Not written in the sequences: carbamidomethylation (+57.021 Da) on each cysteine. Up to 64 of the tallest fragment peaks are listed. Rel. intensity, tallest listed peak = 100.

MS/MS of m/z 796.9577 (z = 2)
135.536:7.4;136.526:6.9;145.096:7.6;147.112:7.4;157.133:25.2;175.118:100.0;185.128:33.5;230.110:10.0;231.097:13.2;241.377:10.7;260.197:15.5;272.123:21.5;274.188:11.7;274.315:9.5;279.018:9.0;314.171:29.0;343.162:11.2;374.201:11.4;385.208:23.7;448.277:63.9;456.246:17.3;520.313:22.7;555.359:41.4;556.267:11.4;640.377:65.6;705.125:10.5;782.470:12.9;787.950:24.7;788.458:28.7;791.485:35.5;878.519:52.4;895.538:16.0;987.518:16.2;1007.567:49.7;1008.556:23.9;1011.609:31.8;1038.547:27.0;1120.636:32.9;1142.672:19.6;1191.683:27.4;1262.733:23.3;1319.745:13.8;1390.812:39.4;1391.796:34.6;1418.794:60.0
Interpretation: LAEAALESPRPALVR
Posterior probability: 99%
PTMs: none
Calculated mass: 1591.9046 Da
Precursor mass error: -2.3 ppm
Cleavages seen: 8 of 14
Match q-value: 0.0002
Protein's organism: Homo sapiens
Termini: one end was not made by the enzyme
Residues the ladder does not order: L1-A2, L6-E7, S8-R10, P11-L13
Marked peaks:
157.133 → a2
175.118 → y1
185.128 → b2
272.123 → int(AEA)
274.188 → y2
314.171 → b3
343.162 → int(AEAA)
385.208 → b4
448.277 → y8++
456.246 → b5
555.359 → y5
640.377 → y12++
787.950 → prec-H2O++
788.458 → prec-NH3++
791.485 → y7-NH3
878.519 → y8-NH3
895.538 → y8
1007.567 → y9-NH3
1038.547 → b10
1120.636 → y10-NH3
1191.683 → y11-NH3
1262.733 → y12-NH3
1319.745 → b13
1390.812 → a14
1418.794 → b14

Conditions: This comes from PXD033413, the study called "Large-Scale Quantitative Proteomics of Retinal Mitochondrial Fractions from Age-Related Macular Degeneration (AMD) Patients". organism=Homo sapiens. RPE pellets freeze/thawed, differential centrifugation to organelle-enriched fraction; surfactant cocktail extraction, precipitation, on-pellet tryptic digestion; nano-LC (65 cm C18, 180 min) Orbitrap Fusion Lumos DDA, HCD, 240k MS1 (IonStar label-free). Digestion enzyme: trypsin. The instrument in this experiment was Orbitrap Fusion Lumos.